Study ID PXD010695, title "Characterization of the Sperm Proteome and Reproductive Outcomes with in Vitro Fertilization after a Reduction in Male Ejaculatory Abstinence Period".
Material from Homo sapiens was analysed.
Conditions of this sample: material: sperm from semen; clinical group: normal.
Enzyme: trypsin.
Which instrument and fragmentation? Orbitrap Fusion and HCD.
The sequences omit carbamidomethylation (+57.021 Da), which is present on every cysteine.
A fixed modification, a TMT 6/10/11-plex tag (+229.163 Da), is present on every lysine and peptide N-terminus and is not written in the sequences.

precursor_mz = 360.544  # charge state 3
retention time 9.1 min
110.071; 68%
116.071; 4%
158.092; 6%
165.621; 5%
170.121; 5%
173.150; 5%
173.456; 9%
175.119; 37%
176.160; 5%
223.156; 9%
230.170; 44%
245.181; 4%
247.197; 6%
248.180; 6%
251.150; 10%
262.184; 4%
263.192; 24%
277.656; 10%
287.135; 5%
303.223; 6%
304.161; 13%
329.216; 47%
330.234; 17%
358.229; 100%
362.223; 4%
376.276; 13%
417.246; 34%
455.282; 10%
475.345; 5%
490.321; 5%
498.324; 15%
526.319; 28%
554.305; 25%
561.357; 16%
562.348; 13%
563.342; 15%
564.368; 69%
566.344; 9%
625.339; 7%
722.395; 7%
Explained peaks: 175.119 -> y1 +R; 304.161 -> y2 +E; 417.246 -> y3 +L; 554.305 -> y4 +H; 277.656 -> y4++; 625.339 -> y5 +A; 722.395 -> y6 +P; 358.229 -> b1 +Q; 455.282 -> b2 +P; 526.319 -> b3 +A; 158.092 -> y1-NH3; 287.135 -> y2-NH3; 330.234 -> a1; 498.324 -> a3; 223.156 -> internal-HL-CO; 251.150 -> internal-HL; 110.071 -> Imm-H; 230.170 -> intact tag
First choice: QPAHLER, probability 99%
Mods: only the fixed ones; Elemental formula: C44[13C]4H79N14[15N]O13; Share of listed intensity explained: 61%; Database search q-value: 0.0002; From protein: BBSome complex member BBS7 (BBS7, Q8IWZ6); Position in protein: 663-669